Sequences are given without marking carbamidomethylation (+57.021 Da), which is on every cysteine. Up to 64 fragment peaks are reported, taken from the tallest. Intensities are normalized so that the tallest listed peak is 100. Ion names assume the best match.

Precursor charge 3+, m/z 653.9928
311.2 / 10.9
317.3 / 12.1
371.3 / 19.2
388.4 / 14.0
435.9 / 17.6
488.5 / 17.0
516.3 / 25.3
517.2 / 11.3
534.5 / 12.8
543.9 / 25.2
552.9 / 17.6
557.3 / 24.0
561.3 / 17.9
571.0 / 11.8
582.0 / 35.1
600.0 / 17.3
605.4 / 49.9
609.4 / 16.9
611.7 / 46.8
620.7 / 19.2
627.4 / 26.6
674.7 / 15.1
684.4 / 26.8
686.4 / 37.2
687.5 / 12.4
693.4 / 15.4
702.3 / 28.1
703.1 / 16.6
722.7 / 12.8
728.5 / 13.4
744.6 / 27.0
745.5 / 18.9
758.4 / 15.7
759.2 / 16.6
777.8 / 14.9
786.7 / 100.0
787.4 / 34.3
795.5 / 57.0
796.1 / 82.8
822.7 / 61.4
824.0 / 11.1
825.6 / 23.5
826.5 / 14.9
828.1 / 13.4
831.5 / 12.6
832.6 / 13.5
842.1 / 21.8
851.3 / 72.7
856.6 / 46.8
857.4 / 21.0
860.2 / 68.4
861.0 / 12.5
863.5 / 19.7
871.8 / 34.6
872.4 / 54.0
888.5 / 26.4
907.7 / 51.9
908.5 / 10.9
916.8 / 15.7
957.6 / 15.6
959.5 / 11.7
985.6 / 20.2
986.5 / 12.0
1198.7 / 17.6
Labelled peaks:
y3 +VAK 317.3
y4 +A 388.4
y5 +Q 516.3
y7 +VE 744.6
y8 +S 831.5
y9 +G 888.5
y10^2 +S 488.5
y11^2 +E 552.9
y14^2 +EGI 702.3
y15^2 +W 795.5
y16^2 +E 860.2
y17^2 +I 916.8
b5 557.3
b6 +E 686.4
b8 +GI 856.6
b9 +E 985.6
b16^2 822.7
b17^2 +V 871.8
b18^2 +A 907.7
y6-H2O 627.4
b12-H2O^2 600.0
b4 or y4-NH3 371.3
b15^2 or y15-H2O^2 786.7
y5 iso1 517.2
b6 iso1 687.5
b8 iso1 857.4
b9 iso1 986.5
Best hit: GAIEWEGIESGSVEQAVAK (0.99)
Mass error: -1.0 ppm; Cleavages seen: 15 of 18; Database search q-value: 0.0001; Residues whose order the peaks leave open: G1-A2, G7-I8, V13-E14

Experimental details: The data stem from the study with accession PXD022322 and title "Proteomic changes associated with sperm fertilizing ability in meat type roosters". Sample source (organism): Gallus gallus. Experimental condition: material: spermatozoa. The protease used was trypsin. MS used: LTQ Orbitrap Velos. Expect fragment mass errors of up to 0.5 m/z.